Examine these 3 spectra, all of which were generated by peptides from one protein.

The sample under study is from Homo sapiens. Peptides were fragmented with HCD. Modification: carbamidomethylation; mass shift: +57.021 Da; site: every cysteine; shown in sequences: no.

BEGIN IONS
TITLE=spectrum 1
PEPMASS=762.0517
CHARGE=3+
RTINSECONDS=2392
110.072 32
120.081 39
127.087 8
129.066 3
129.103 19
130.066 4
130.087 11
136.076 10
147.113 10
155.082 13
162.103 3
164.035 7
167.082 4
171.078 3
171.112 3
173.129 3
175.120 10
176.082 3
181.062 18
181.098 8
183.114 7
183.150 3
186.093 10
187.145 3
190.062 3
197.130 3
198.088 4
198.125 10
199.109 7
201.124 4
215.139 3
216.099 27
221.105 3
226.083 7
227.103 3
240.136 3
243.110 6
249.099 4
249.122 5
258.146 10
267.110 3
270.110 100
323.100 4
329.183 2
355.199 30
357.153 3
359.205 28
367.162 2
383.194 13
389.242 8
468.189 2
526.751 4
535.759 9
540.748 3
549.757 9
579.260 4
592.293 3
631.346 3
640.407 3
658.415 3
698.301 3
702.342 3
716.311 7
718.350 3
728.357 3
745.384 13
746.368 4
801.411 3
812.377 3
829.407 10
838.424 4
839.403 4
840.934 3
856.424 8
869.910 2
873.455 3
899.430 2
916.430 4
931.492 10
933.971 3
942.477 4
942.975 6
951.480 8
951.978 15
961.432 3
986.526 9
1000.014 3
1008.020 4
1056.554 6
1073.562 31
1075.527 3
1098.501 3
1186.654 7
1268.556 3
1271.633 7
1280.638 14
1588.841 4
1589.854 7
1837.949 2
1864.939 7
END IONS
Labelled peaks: 110.07 -> imm. H; 127.09 -> a2; 129.10 -> y1-H2O; 130.07 -> y2-NH3(2+); 130.09 -> y1-NH3; 147.11 -> y1; 155.08 -> b2; 173.13 -> internal-LS-CO; 183.11 -> internal-LS-H2O; 198.09 -> internal-TN-H2O; 199.11 -> internal-PE-CO; 201.12 -> internal-LS; 216.10 -> internal-TN; 227.10 -> internal-PE; 243.11 -> internal-QN; 249.10 -> internal-EH-H2O; 258.15 -> y2-H2O; 267.11 -> internal-EH; 270.11 -> b3; 329.18 -> internal-SLQ; 355.20 -> a4; 357.15 -> internal-QNN; 383.19 -> b4; 389.24 -> y3; 540.75 -> b10-H2O(2+); 549.76 -> b10(2+); 631.35 -> y5; 716.31 -> internal-PEHTNH; 728.36 -> y6-NH3; 745.38 -> y6; 838.42 -> y14(2+); 856.42 -> y7-NH3; 873.46 -> y7; 942.48 -> y16-H2O(2+); 942.98 -> y16-NH3(2+); 951.48 -> y16(2+); 951.98 -> y16(2+) iso1; 961.43 -> b9; 986.53 -> y8; 1008.02 -> y17(2+); 1073.56 -> y9; 1098.50 -> b10; 1186.65 -> y10
First choice: PGDLPEHTNHLSLQNNQLEK, 99%

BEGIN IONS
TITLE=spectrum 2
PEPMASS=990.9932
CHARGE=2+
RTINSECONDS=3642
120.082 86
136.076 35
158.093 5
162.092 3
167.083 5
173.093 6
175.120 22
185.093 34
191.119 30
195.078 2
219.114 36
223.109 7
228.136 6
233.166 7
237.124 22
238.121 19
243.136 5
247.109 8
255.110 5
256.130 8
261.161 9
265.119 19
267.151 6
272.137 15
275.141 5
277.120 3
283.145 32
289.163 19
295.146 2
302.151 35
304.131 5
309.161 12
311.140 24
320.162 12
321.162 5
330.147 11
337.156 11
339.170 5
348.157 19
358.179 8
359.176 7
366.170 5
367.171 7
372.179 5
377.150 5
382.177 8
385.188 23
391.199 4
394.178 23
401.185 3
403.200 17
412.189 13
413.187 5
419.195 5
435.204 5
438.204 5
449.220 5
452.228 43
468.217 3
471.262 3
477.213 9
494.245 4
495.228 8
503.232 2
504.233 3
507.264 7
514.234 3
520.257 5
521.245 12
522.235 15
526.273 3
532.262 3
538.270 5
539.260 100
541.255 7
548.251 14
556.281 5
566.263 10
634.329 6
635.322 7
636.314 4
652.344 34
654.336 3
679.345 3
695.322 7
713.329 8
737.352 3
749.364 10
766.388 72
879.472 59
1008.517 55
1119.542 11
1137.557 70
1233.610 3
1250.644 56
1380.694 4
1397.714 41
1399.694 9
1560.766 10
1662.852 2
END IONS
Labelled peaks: 120.08 -> imm. F; 136.08 -> imm. Y; 158.09 -> y1-NH3; 173.09 -> internal-AT; 175.12 -> y1; 191.12 -> a2; 219.11 -> b2; 228.14 -> internal-LN; 233.17 -> internal-FL-CO; 237.12 -> internal-TY-CO; 243.14 -> internal-LE; 247.11 -> internal-TY-H2O; 261.16 -> internal-FL; 265.12 -> internal-TY; 272.14 -> y2-NH3; 283.15 -> internal-YF-CO; 289.16 -> y2; 302.15 -> b3-H2O; 311.14 -> internal-YF; 320.16 -> b3; 348.16 -> internal-TTY-H2O; 366.17 -> internal-TTY; 372.18 -> internal-LEE; 394.18 -> internal-TYF-H2O; 403.20 -> b4-H2O; 412.19 -> internal-TYF; 435.20 -> y3-NH3; 452.23 -> y3; 521.25 -> y4-H2O; 522.24 -> y4-NH3; 539.26 -> y4; 566.26 -> b5-H2O; 634.33 -> y5-H2O; 635.32 -> y5-NH3; 652.34 -> y5; 713.33 -> b6-H2O; 749.36 -> y6-NH3; 766.39 -> y6; 879.47 -> y7; 1008.52 -> y8; 1119.54 -> y9-H2O; 1137.56 -> y9; 1233.61 -> y10-NH3; 1250.64 -> y10; 1380.69 -> y11-NH3; 1397.71 -> y11; 1560.77 -> y12
First choice: FATTYFLEELNLSYNR, 99%

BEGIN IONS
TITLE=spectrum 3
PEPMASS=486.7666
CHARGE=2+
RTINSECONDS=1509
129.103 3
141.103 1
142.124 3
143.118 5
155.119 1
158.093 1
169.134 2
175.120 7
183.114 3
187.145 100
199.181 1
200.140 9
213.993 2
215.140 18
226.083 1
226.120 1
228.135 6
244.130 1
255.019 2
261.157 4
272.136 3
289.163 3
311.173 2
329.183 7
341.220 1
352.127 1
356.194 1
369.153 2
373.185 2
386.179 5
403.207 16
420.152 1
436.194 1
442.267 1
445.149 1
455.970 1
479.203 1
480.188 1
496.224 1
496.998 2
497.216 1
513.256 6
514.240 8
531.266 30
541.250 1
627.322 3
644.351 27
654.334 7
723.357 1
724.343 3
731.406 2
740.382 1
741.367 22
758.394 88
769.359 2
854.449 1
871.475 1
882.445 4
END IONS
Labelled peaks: 158.09 -> y1-NH3; 175.12 -> y1; 187.15 -> a2; 200.14 -> internal-LN-CO; 215.14 -> b2; 228.14 -> internal-LN; 272.14 -> y2-NH3; 289.16 -> y2; 311.17 -> b3-H2O; 329.18 -> b3; 341.22 -> internal-LNL; 356.19 -> internal-NLQ; 386.18 -> y3-NH3; 403.21 -> y3; 442.27 -> b4; 513.26 -> y4-H2O; 514.24 -> y4-NH3; 531.27 -> y4; 627.32 -> y5-NH3; 644.35 -> y5; 741.37 -> y6-NH3; 758.39 -> y6; 854.45 -> y7-NH3; 871.48 -> y7
First choice: TLNLQNNR, 99%

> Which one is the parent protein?
Podocan (PODN, Q7Z5L7).

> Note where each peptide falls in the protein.
PGDLPEHTNHLSLQNNQLEK (91-110), TLNLQNNR (124-131), FATTYFLEELNLSYNR (400-415).

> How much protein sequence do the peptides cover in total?
7% of the protein: 44 of 613 residues.